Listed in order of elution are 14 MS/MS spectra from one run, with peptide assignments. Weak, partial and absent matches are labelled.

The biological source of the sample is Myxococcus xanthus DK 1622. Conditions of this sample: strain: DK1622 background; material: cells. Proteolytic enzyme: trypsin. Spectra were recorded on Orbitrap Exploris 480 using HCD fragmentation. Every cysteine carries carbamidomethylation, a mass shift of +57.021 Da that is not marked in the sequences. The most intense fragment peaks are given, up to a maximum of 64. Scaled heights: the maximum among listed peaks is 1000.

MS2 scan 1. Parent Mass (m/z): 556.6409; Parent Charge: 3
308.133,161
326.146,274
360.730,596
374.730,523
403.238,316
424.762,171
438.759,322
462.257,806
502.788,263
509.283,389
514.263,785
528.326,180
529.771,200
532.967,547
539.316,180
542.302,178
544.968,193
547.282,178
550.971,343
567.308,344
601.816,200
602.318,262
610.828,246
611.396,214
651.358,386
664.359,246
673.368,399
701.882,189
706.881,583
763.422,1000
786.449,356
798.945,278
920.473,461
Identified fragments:
664.36	y6
920.47	y9 +GAQ
706.88	y13(2+)
763.42	y14(2+) +L
509.28	y14(3+)
798.95	y15(2+) +A
532.97	y15(3+)
611.40	b6
374.73	b7(2+) +H
403.24	b8(2+) +G
438.76	b9(2+) +A
502.79	b10(2+) +Q
567.31	b11(2+) +E
610.83	b12(2+) +S
601.82	b12-18(2+)
602.32	b12-17(2+)
651.36	b13-18(2+)
701.88	b14-18(2+)
550.97	prec-17(3+)
Match: AALNK[+14.0157]VHGAQESVTTK
Posterior probability: 0.85
Other candidates: -
PTMs: methylation on K5
Chemical formula: C71H122N22O24
Mass error: +0.4 ppm
Share of listed intensity explained: 60%

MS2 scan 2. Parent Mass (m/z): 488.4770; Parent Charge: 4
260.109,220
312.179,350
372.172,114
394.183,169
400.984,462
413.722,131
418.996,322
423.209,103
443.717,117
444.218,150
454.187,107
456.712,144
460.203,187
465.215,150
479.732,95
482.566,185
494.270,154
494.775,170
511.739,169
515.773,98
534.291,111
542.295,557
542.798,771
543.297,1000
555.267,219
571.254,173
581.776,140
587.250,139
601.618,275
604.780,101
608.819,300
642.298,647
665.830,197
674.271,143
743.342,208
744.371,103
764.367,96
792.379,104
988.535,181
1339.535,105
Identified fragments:
312.18	y2 +HR
555.27	y4 +NE
642.30	y5 +S
743.34	y6 +T
372.17	y6(2+)
465.22	y7(2+) +W
571.25	y9(2+) +PD
260.11	b2 +MQ
511.74	b9(2+)
604.78	b10(2+) +W
423.21	y3-18
792.38	b7-18
587.25	internal PDWTS
Match: MQKPHSTPDWTSNEHR
Posterior probability: 0.90
Other candidates: -
PTMs: none
Chemical formula: C82H123N27O27S
Mass error: -0.7 ppm
Share of listed intensity explained: 29%
Peptide ends: one end was not made by the enzyme

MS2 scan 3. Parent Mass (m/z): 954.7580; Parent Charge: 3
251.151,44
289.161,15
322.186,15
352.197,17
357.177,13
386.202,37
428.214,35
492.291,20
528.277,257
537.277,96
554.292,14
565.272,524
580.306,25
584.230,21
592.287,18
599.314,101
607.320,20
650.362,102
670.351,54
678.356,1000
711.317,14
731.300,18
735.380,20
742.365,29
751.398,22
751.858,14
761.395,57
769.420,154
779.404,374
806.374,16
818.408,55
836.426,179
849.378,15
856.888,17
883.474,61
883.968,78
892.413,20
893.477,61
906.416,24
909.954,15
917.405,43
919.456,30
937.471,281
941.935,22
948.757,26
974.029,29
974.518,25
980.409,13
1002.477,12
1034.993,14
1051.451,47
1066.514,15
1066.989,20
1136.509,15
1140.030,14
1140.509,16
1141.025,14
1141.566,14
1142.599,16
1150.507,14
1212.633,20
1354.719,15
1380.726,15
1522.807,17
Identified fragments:
592.29	y5
980.41	y9
1051.45	y10 +A
1150.51	y11 +V
751.86	y14(2+) +KSH
1140.03	y21(2+)
584.23	b5
731.30	b6 +F
856.89	b15(2+)
906.42	b16(2+) +V
941.94	b17(2+) +A
948.76	prec-18(3+)
Match: STEEHFEALSNDKSHVAGESN[+0.9840]GCVTR
Posterior probability: 0.85
Other candidates: -
PTMs: deamidation on N21
Chemical formula: C116H180N36O47S
Mass error: -0.0 ppm
Share of listed intensity explained: 6%

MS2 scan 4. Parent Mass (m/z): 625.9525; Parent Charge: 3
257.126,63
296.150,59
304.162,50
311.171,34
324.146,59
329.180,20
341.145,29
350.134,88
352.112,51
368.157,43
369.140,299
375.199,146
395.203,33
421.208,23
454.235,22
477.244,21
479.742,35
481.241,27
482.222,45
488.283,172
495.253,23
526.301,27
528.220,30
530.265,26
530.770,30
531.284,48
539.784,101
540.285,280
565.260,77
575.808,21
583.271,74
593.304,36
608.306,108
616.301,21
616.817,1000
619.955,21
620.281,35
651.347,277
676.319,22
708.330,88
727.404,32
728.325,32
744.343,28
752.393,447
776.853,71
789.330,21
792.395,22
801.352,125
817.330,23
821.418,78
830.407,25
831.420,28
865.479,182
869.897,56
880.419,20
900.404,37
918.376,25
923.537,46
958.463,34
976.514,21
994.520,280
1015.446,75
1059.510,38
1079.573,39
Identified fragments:
593.30	y5
708.33	y6 +D
821.42	y7 +L
479.74	y8(2+) +H
530.27	y9(2+) +T
676.32	y11(2+) +YE
776.85	y13(2+) +SN
869.90	y14(2+) +W
324.15	b2 +HW
817.33	b6
918.38	b7 +T
528.22	b8(2+) +H
296.15	a2
789.33	a6
619.96	prec-18(3+)
620.28	prec-17(3+)
530.77	y9(2+) M+1
Match: HWSNYETHLDEAAFR
Posterior probability: 0.90
Other candidates: -
PTMs: none
Chemical formula: C84H114N24O26
Mass error: +1.1 ppm
Share of listed intensity explained: 13%
Peptide ends: one end was not made by the enzyme

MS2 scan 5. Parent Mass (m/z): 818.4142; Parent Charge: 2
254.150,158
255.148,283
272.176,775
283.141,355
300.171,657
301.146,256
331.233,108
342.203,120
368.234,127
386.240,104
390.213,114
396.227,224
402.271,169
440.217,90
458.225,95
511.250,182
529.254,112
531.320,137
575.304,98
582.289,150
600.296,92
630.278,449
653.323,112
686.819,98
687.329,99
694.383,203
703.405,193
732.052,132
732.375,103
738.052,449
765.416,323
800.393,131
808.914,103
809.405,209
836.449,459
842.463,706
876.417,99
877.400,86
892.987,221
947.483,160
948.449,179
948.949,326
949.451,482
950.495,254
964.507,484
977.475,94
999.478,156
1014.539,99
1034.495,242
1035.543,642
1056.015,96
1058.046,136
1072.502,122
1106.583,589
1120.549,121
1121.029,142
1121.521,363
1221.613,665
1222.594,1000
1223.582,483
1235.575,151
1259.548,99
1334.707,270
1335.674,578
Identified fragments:
331.23	y3 +ALK
402.27	y4 +A
531.32	y5 +E
694.38	y6 +Y
765.42	y7 +A
836.45	y8 +A
964.51	y9 +Q
1035.54	y10 +A
1106.58	y11 +A
1221.61	y12 +D
1334.71	y13 +L
301.15	b4
529.25	b6 +LD
600.30	b7 +A
947.48	y9-17
283.14	b4-18
396.23	b5-18
511.25	b6-18
582.29	b7-18
653.32	b8-18
808.91	prec-18(2+)
809.41	prec-17(2+)
Match: AAGTLDAAQAAYEAALK with an M+1 precursor
Posterior probability: 0.90
Other candidates: -
PTMs: none
Chemical formula: C71H115N19O25
Share of listed intensity explained: 36%

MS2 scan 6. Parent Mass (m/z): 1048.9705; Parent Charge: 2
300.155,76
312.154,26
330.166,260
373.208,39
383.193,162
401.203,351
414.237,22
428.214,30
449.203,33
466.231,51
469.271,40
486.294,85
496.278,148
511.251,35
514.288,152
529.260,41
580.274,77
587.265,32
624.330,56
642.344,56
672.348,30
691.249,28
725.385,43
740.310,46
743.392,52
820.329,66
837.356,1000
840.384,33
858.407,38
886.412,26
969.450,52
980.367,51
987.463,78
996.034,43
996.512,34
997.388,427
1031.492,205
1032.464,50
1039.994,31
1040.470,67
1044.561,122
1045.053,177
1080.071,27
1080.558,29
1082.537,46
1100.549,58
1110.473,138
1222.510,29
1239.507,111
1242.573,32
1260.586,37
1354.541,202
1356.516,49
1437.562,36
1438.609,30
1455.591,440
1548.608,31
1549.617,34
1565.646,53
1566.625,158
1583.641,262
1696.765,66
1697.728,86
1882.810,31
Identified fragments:
466.23	y3 +W[+31.9898]TK
580.27	y4 +N
740.31	y5 +C
837.36	y6 +P
997.39	y7 +C
1110.47	y8 +L
1239.51	y9 +E
1354.54	y10 +D
1455.59	y11 +T
1583.64	y12 +Q
1882.81	y15 +DAL
330.17	b3 +TLD
401.20	b4 +A
514.29	b5 +L
642.34	b6 +Q
743.39	b7 +T
987.46	b9 +DE
1100.55	b10 +L
1260.59	b11 +C
449.20	y3-17
820.33	y6-17
980.37	y7-17
1565.65	y12-18
1566.63	y12-17
312.15	b3-18
383.19	b4-18
496.28	b5-18
624.33	b6-18
725.39	b7-18
969.45	b9-18
1082.54	b10-18
1242.57	b11-18
373.21	a4
486.29	a5
300.16	internal LDA
414.24	internal ALQT
428.21	internal DALQ
691.25	internal PCNW[+31.9898]T
Match: TLDALQTDELCPCNW[+31.9898]TK
Posterior probability: 0.90
Other candidates: -
PTMs: dioxidation on W15
Chemical formula: C87H137N23O33S2
Mass error: +3.5 ppm
Share of listed intensity explained: 78%

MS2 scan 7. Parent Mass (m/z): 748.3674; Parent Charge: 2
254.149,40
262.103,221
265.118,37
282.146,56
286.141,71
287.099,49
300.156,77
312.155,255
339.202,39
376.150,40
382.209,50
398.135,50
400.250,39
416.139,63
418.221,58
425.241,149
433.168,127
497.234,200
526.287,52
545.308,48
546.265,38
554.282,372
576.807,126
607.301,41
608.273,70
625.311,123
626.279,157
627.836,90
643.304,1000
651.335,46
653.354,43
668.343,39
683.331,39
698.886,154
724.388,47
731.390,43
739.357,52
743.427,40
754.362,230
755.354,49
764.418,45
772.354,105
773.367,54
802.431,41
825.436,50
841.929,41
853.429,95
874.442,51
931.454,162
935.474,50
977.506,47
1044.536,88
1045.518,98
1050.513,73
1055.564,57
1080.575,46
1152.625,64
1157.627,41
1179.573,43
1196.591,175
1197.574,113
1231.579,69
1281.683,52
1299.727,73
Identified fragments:
262.10	y2 +DQ
376.15	y3 +N
433.17	y4 +G
643.30	y6 +PL
772.35	y7 +E
1196.59	y11
300.16	b3 +EAV
724.39	b7
853.43	b8 +E
416.14	y4-17
626.28	y6-17
282.15	b3-18
825.44	a8
739.36	prec-18(2+)
287.10	internal GND
312.16	internal PVD
382.21	internal PLGN
425.24	internal PVDL
497.23	internal PLGND
554.28	internal PVDLE
651.34	internal PVDLEP
Match: EAVPVDLEPLGNDQ
Posterior probability: 0.90
Other candidates: -
PTMs: none
Chemical formula: C64H102N16O25
Mass error: +0.0 ppm
Share of listed intensity explained: 54%
Peptide ends: one end was not made by the enzyme

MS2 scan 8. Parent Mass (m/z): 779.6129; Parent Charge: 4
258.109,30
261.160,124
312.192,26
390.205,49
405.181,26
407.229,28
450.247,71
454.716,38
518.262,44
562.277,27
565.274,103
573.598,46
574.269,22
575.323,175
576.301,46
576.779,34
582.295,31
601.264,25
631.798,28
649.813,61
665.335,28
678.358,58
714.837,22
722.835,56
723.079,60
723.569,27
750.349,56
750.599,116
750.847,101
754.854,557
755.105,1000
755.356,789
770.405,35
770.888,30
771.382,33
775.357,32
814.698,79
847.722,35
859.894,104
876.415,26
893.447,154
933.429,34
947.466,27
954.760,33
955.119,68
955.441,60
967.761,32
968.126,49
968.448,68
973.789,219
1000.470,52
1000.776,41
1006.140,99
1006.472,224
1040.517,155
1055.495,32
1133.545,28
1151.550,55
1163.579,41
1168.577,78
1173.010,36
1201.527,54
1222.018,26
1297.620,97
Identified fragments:
575.32	y5
1201.53	y10
601.26	y10(2+)
859.89	y15(2+)
933.43	y16(2+) +F
1297.62	y23(2+)
954.76	y26(3+) +GPN
973.79	y27(3+) +G
1006.14	y28(3+) +P
754.85	y28(4+)
1151.55	b12
1133.55	b12-18
775.36	prec-17(4+)
755.11	y28(4+) M+1
755.36	y28(4+) M+2
1006.47	y28(3+) M+1
Match: VPGGPNVRDDSGVFPGYTVPNVYDPMISK with a calcium ion in place of two protons (+37.947 Da); the site is not settled
Posterior probability: 0.40
Other candidates: -

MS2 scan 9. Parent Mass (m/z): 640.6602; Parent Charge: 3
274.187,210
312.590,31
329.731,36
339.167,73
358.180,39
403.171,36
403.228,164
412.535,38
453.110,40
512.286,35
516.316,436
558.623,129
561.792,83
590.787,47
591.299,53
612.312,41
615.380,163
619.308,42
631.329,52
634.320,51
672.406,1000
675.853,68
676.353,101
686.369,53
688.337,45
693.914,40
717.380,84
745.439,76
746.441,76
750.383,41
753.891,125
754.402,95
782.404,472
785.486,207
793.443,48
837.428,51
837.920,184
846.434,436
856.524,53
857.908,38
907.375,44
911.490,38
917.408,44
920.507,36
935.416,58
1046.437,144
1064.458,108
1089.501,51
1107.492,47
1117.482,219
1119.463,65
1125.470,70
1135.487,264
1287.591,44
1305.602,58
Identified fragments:
274.19	y2 +VR
403.23	y3 +E
516.32	y4 +I
615.38	y5 +V
672.41	y6 +G
785.49	y7 +L
856.52	y8 +A
561.79	y10(2+) +D[+21.9819]E
619.31	y11(2+) +D
675.85	y12(2+) +L
753.89	y14(2+) +GV
782.40	y15(2+) +G
846.43	y16(2+) +Q
935.42	b9
1064.46	b10 +E
1135.49	b11 +A
1305.60	b13 +LG
837.43	y16-18(2+)
837.92	y16-17(2+)
339.17	b3-18
917.41	b9-18
1046.44	b10-18
1117.48	b11-18
1287.59	b13-18
1107.49	a11
676.35	y12(2+) M+1
Match: EVQGGVLDDEALGVIEVR, carrying a sodium ion in place of a proton (+21.982 Da) at an undetermined site
Posterior probability: 0.90
Other candidates: -

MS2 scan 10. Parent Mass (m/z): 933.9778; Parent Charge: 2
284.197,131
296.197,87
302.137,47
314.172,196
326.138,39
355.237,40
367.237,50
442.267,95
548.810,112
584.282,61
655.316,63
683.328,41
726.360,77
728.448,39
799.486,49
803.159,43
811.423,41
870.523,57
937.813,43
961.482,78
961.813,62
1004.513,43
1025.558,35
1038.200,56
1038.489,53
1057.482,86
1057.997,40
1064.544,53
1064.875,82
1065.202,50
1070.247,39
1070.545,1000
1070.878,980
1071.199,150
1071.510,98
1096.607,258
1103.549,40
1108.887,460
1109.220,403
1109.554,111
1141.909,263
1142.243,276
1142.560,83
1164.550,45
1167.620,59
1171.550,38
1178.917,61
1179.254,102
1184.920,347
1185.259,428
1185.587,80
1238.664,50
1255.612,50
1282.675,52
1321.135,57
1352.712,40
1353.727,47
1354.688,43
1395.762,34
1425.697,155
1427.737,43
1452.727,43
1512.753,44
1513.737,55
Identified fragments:
442.27	y5
1025.56	y10
1096.61	y11 +A
1167.62	y12 +A
1238.66	y13 +A
1352.71	y14 +N
1512.75	y15 +C
284.20	b3 +GLL
355.24	b4 +A
1255.61	b12
1354.69	b13 +V
1425.70	b14 +A
811.42	b16(2+) +PV
683.33	b7-17
1353.73	y14 M+1
Match: GLLACNAAAFEHVAPVVAG
Posterior probability: 0.90
Other candidates: -
PTMs: only the fixed ones
Chemical formula: C83H131N23O24S
Mass error: -2.5 ppm
Share of listed intensity explained: 14%
Peptide ends: one end was not made by the enzyme

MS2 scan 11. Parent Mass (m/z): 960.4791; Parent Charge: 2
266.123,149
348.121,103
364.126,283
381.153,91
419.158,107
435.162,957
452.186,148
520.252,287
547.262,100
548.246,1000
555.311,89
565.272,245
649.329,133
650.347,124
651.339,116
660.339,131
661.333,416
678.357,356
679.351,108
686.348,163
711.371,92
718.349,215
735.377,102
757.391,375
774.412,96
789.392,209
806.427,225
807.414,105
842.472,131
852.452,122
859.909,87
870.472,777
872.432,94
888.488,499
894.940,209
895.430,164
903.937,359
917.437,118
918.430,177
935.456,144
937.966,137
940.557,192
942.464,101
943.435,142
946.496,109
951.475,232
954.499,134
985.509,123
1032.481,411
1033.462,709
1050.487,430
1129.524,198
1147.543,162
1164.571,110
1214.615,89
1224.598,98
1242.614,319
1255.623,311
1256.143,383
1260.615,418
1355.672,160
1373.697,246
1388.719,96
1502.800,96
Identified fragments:
679.35	y5
807.41	y6 +Q
935.46	y7 +Q
1260.62	y10 +EPV
1373.70	y11 +L
547.26	b5
660.34	b6 +L
789.39	b7 +E
985.51	b9 +PV
661.33	y5-18
917.44	y7-18
918.43	y7-17
1242.61	y10-18
1355.67	y11-18
678.36	y11-18(2+)
1224.60	b11-17
951.48	prec-18(2+)
Match: DVFNALEPVQQEFVRE
Posterior probability: 0.85
Other candidates: -
PTMs: none
Chemical formula: C86H130N22O28
Mass error: +0.6 ppm
Share of listed intensity explained: 23%
Peptide ends: one end was not made by the enzyme

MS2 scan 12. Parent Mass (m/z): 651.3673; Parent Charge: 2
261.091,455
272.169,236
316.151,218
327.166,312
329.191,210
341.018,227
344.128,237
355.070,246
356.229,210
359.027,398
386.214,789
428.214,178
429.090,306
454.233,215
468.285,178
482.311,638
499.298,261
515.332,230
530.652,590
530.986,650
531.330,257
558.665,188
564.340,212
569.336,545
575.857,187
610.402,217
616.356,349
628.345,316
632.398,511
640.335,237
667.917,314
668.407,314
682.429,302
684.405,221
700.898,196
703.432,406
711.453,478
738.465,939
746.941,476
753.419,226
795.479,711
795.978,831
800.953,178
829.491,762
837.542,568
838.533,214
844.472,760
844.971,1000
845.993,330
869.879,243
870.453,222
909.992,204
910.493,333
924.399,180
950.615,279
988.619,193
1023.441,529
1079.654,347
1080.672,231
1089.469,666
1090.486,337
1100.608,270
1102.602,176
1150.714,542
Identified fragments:
272.17	y2 +PR
569.34	y5 +PSL
682.43	y6 +L
829.49	y7 +F
1100.61	y10 +DGV
316.15	b3 +SLD
454.23	b5-18
Match: SLDGVFLPSLPR with an M+1 precursor
Posterior probability: 0.90
Other candidates: -
PTMs: none
Chemical formula: C60H97N15O17
Share of listed intensity explained: 11%

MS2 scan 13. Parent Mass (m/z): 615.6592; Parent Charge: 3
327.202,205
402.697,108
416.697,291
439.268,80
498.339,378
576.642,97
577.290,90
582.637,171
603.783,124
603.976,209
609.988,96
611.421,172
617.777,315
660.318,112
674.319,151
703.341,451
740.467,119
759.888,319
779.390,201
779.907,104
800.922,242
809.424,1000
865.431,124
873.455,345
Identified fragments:
498.34	y4
611.42	y5 +L
740.47	y6 +E
703.34	y11(2+)
759.89	y12(2+) +I
809.42	y13(2+) +V
873.46	y14(2+) +Q
582.64	y14(3+)
327.20	b3 +VQV
800.92	y13-17(2+)
609.99	prec-17(3+)
Match: VQVIPQELCELPLLR plus a calcium ion in place of two protons (+37.947 Da), site not determined
Posterior probability: 0.90
Other candidates: -

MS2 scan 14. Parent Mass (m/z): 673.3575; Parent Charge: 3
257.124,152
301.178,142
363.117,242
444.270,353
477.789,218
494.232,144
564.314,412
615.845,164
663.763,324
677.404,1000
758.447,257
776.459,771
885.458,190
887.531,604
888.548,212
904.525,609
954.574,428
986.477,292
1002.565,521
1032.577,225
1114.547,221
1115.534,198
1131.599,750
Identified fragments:
564.31	y4
677.40	y5 +L
776.46	y6 +V
904.53	y7 +Q
1032.58	y8 +Q
363.12	b3 +ACM
986.48	b9
1114.55	b10 +Q
758.45	y6-18
257.12	internal QQ
Match: ACMAKPLDVQQVLELFR
Posterior probability: 0.90
Other candidates: -
PTMs: only the fixed ones
Chemical formula: C89H148N24O25S2
Mass error: +0.9 ppm
Share of listed intensity explained: 50%
Peptide ends: one end was not made by the enzyme